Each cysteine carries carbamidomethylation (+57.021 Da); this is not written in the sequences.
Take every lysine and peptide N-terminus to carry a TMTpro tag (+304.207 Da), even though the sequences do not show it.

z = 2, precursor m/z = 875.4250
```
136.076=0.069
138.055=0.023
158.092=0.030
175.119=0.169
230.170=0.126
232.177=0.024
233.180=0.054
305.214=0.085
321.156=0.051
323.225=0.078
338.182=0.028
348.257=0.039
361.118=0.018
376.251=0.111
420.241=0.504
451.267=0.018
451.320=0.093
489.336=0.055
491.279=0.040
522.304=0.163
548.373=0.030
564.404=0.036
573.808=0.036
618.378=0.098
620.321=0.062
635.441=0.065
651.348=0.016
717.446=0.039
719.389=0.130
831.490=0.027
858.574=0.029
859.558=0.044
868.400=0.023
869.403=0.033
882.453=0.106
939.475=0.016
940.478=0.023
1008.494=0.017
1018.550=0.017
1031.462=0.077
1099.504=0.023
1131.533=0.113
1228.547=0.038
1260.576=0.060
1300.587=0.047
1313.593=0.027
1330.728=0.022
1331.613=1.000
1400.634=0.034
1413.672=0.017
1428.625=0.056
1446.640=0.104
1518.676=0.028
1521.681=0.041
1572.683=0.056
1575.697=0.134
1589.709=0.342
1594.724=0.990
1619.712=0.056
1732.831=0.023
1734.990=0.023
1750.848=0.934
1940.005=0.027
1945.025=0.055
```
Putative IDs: {"N(+0.98)AEVYGCEALYR": 0.99}
Precursor mass error: -0.6 ppm; Intensity explained: 24%; Taxon: Python bivittatus
Fragment annotation: y1 at 175.119; y2 at 338.182; y3 at 451.267; y4 at 522.304; y5 at 651.348; y7 at 868.400; y8 at 1031.462; b1 at 420.241; b2 at 491.279; b3 at 620.321; b4 at 719.389; b5 at 882.453; b6 at 939.475; b7 at 1099.504; b8 at 1228.547; y1-17 at 158.092; y2-17 at 321.156; y11-17 at 1313.593; internal CEA at 361.118; imm(Y) at 136.076; cleaved tag at 305.214

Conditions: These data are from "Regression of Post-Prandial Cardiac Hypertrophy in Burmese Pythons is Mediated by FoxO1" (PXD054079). Biological source: Python bivittatus. Recorded for this sample: material: heart ventricle tissue; mixed: pooled feeding timepoints (TMT multiplex). The sample was digested using trypsin. The spectra were recorded on Q Exactive HF-X. Processing: isotope clusters collapsed and converted to charge 1; other peaks left as measured.